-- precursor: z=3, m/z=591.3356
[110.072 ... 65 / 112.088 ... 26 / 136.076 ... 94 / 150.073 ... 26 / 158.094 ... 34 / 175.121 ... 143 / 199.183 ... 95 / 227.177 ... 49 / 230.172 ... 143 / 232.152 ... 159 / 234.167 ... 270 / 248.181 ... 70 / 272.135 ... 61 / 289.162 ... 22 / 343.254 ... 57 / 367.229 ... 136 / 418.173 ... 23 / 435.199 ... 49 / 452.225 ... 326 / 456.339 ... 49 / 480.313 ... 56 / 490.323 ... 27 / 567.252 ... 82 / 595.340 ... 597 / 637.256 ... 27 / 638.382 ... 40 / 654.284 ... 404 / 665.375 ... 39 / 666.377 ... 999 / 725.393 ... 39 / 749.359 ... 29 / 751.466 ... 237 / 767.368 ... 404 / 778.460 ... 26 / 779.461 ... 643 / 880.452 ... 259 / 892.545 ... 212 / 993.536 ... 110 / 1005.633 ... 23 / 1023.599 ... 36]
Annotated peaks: y1 +R at 175.12, y2 +N at 289.16, y3 +Y at 452.23, y4 +D at 567.25, y5 +S at 654.28, y6 +L at 767.37, y7 +I at 880.45, y8 +I at 993.54, b1 +(+229.16)-H at 367.23, b2 +L at 480.31, b3 +D at 595.34, b4 +A at 666.38, b5 +I at 779.46, b6 +I at 892.55, b7 +I at 1005.63, y1-NH3 at 158.09, y2-NH3 at 272.14, y3-NH3 at 435.20, y5-NH3 at 637.26, y6-H2O at 749.36, a4 at 638.38, a5 at 751.47, int. II-CO at 199.18, int. II at 227.18, Imm-H at 110.07, Imm-R-NH3 at 112.09, Imm-Y at 136.08, whole tag at 230.17
Interpretation: (+229.16)-HLDAIIILSDYNR (0.99)
Formula: C77[13C]4H131N20[15N]O23; Error: +1.0 ppm; Explained intensity: 87%; Cleavages seen: 12 of 12; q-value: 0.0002; Neutral mass: 1770.985 Da; Order taken from the database: none

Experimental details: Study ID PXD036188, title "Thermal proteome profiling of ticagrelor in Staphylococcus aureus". The biological source of the sample is Staphylococcus aureus. Conditions of this sample: tmt mix: ticagrelor doses and temperatures (2D thermal proteome profiling). Protein cleavage by trypsin. Note that the instrument was Q Exactive.